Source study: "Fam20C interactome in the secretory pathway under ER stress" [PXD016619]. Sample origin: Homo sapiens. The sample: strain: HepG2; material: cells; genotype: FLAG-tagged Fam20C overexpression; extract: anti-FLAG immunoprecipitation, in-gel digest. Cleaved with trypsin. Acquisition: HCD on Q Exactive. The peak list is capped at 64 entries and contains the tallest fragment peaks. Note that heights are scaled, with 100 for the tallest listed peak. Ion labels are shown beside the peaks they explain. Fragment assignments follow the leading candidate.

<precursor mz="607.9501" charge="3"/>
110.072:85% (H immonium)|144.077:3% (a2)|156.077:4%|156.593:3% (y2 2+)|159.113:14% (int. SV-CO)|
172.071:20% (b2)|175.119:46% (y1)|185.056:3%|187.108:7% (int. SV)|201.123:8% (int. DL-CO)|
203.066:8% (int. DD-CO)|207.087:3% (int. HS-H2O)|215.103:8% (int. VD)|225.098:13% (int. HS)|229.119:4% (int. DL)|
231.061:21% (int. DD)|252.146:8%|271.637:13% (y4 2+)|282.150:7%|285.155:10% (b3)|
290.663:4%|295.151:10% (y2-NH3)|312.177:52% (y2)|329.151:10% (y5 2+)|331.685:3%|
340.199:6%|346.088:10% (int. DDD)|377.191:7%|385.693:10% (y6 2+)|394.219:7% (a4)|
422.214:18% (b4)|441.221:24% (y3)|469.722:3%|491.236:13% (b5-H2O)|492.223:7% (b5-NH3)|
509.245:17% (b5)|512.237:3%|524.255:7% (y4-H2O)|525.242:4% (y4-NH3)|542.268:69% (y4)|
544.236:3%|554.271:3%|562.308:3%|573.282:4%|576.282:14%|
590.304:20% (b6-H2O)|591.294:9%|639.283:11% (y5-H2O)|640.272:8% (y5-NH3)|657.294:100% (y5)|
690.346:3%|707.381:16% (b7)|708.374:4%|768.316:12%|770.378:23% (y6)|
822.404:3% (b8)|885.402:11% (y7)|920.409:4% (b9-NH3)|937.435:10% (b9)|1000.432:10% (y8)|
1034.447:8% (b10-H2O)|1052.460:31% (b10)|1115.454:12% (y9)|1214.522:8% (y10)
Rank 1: NGLHSVVDDDLDTEHR
Confidence: confident
Competing matches: none found
Monoisotopic mass: 1820.8289 Da
Intensity explained: 89%
Backbone bonds with an ion: 14 of 15